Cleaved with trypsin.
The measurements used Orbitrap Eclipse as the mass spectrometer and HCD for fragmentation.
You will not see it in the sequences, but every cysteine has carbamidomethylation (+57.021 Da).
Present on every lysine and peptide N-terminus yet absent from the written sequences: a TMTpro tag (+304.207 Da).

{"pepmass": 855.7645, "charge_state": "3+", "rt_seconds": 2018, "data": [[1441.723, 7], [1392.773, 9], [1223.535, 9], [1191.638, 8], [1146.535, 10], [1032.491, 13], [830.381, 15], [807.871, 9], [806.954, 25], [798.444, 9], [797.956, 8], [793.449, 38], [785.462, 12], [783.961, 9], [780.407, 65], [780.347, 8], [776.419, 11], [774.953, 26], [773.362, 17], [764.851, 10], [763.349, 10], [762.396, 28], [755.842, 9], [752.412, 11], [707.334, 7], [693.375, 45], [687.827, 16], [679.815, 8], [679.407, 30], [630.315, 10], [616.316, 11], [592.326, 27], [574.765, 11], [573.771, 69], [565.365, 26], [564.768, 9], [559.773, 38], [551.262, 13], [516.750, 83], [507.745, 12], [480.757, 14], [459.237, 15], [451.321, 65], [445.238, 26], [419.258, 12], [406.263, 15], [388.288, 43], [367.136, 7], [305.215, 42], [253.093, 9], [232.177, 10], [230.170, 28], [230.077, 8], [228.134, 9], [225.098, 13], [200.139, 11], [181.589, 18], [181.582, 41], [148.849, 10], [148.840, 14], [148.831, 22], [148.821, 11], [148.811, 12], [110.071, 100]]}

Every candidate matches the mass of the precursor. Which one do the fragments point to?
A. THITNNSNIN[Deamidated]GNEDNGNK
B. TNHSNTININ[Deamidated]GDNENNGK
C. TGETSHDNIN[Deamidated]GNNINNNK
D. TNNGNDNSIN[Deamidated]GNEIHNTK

Choice C (TGETSHDNIN[Deamidated]GNNINNNK).

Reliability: 0.99
Annotated peaks:
ion	m/z
immonium H	110.071
internal NI-CO	200.139
internal SH	225.098
internal NI	228.134
internal DN	230.077
internal HD	253.093
intact tag	305.215
internal HDN	367.136
b1	406.263
y1	451.321
b6++	459.237
b7-H2O++	507.745
b7++	516.750
b8-H2O++	564.768
y2	565.365
b8++	573.771
b3	592.326
b9++	630.315
y3	679.407
b10++	687.827
b4	693.375
b11-H2O++	707.334
a5	752.412
b5-H2O	762.396
b12-NH3++	764.851
b12++	773.362
y4-NH3	776.419
b5	780.407
y4	793.449
b13++	830.381
b7	1032.491
b8	1146.535
y8	1191.638